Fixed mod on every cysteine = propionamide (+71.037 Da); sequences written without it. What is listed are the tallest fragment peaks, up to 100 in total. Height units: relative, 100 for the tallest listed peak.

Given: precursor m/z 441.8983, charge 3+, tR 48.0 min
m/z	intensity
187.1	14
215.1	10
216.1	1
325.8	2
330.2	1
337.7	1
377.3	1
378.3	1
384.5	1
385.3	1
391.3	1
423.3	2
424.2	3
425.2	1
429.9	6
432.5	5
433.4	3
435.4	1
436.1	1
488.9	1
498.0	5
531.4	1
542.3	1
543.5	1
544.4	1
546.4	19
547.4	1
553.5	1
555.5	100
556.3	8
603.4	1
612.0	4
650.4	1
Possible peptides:
- TILTNLDEYNK [fairly high]
Modifications: none
Monoisotopic mass: 1322.6718 Da
Precursor mass error: +1.0 ppm
Cleavages seen: 3 of 10
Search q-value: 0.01
Measured neutral mass: 1322.673 Da
Order not fixed by the main ion series: L3-E8, Y9-K11
Annotation: 424.2 y3, 555.5 y9 2+, 612.0 y10 2+, 215.1 b2, 325.8 y5-H2O 2+, 546.4 y9-H2O 2+, 187.1 a2, 425.2 y3 M+1

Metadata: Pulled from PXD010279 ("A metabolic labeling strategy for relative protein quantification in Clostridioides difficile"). The biological source of the sample is Clostridioides difficile 630. The study establishes 15N metabolic labeling for relative protein quantification in Clostridioides difficile 630Δerm. Cytosolic proteomes of cells grown in complex medium (BHI) and two minimal media (CDMM, CDCM), harvested in late exponential and early stationary phase in biological triplicates, were spiked with a 15N-labelled heavy standard and compared with label-free quantification (NSAF, LFQ). The sample: strain: 630Δerm; material: cells; extract: cytosolic protein fraction; medium: brain heart infusion (BHI) complex medium; time: late exponential phase; internal standard: 15N-labelled cells grown on 15N-CDCM. The digest was prepared with trypsin. Instrument: LTQ Orbitrap Velos, CID. Expect fragment mass errors of up to 0.5 m/z.